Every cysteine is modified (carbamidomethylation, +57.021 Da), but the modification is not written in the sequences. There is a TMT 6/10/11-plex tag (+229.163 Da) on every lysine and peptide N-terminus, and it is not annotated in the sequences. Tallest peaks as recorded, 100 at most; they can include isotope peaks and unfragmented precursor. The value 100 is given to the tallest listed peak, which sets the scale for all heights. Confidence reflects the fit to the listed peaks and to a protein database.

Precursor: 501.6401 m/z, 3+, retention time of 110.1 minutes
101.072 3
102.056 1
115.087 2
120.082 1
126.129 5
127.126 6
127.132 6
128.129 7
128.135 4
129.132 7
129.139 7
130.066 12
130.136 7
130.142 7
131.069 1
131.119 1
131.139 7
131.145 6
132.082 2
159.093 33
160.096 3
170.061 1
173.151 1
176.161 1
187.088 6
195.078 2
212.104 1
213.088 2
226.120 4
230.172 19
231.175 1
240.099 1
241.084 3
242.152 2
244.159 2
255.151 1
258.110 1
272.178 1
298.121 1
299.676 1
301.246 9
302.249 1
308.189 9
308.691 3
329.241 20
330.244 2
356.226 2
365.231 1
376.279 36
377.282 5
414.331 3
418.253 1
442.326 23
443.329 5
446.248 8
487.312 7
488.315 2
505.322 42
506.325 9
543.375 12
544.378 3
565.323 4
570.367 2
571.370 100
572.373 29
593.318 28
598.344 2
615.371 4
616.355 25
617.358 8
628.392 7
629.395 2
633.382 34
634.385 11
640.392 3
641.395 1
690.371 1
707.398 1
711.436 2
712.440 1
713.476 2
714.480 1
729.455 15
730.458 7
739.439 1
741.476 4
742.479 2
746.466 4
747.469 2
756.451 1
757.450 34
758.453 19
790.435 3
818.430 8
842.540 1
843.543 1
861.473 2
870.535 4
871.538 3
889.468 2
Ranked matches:
  VLEWLQEK, probability 0.99
Theoretical neutral mass: 1501.8910 Da
Precursor mass error: +5.0 ppm
From protein: NMT1/THI5 like domain protein (Dhaf_2659, B8FW73)
Protein positions: 299-306
Species: Desulfitobacterium hafniense
Order not fixed by the main ion series: none
Matched peaks:
Imm-Q	101.072
Imm-E	102.056
tag reporter	126.129
tag reporter	127.126
tag reporter	127.132
tag reporter	128.129
tag reporter	128.135
tag reporter	129.132
tag reporter	129.139
tag reporter	130.136
tag reporter	130.142
tag reporter	131.139
tag reporter	131.145
Imm-W	159.093
Imm-W M+1	160.096
intact tag	230.172
intact tag M+1	231.175
internal QE-H2O	240.099
internal LQ	242.152
y2-H2O++	244.159
internal QE	258.110
a1	301.246
a1 M+1	302.249
y3-H2O++	308.189
y3-H2O++ M+1	308.691
b1	329.241
b1 M+1	330.244
y1	376.279
y1 M+1	377.282
a2	414.331
b2	442.326
b2 M+1	443.329
y2-H2O	487.312
y2-H2O M+1	488.315
y2	505.322
y2 M+1	506.325
a3	543.375
a3 M+1	544.378
b3	571.370
b3 M+1	572.373
y3-H2O	615.371
y3-NH3	616.355
y3-NH3 M+1	617.358
y3	633.382
y3 M+1	634.385
a4	729.455
a4 M+1	730.458
b4-H2O	739.439
y4	746.466
y4 M+1	747.469
b4	757.450
b4 M+1	758.453
a5	842.540
a5 M+1	843.543
b5	870.535
b5 M+1	871.538

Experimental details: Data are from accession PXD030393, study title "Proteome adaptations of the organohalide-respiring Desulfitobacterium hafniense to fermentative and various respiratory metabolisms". The biological material was derived from Desulfitobacterium hafniense DCB-2. Enzyme used for proteolysis: trypsin. Instrument: Orbitrap Fusion Lumos (fragmentation by HCD).